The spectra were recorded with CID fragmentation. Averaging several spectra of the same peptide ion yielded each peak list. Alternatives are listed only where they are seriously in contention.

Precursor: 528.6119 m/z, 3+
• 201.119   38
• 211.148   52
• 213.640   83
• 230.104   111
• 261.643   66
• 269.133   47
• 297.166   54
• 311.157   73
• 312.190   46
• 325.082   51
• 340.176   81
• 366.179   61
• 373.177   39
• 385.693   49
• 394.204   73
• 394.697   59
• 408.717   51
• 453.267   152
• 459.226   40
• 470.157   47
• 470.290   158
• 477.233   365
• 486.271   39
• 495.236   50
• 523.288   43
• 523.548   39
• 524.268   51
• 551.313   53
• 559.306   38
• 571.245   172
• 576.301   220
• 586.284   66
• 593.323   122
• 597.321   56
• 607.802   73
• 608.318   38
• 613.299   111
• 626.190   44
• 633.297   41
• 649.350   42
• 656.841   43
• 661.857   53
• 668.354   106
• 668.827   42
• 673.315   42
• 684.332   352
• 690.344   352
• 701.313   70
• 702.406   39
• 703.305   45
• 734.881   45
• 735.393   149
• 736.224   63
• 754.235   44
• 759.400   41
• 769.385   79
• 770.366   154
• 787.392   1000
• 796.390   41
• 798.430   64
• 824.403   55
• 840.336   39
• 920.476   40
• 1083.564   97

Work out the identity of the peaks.
  477.233 y5
  576.301 y6 +V
  690.344 y7 +N
  787.392 y8 +P
  394.204 y8(2+)
  486.271 y10(2+) +AI
  211.148 b2 +PL
  340.176 b3 +E
  453.267 b4 +I
  613.299 b5 +C[+57.0215]
  684.332 b6 +A
  373.177 y4-17
  459.226 y5-18
  673.315 y7-17
  769.385 y8-18
  770.366 y8-17
  385.693 y8-17(2+)
  734.881 y14-18(2+)
  735.393 y14-17(2+)
  312.190 a3

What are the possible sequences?
PLEIC[+57.0215]AIPNVSSGAR
Match confidence: firm, 99%

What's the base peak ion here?
The ion at m/z 787.392 is y8, corresponding to the last 8 residues (PNVSSGAR), charge 1+.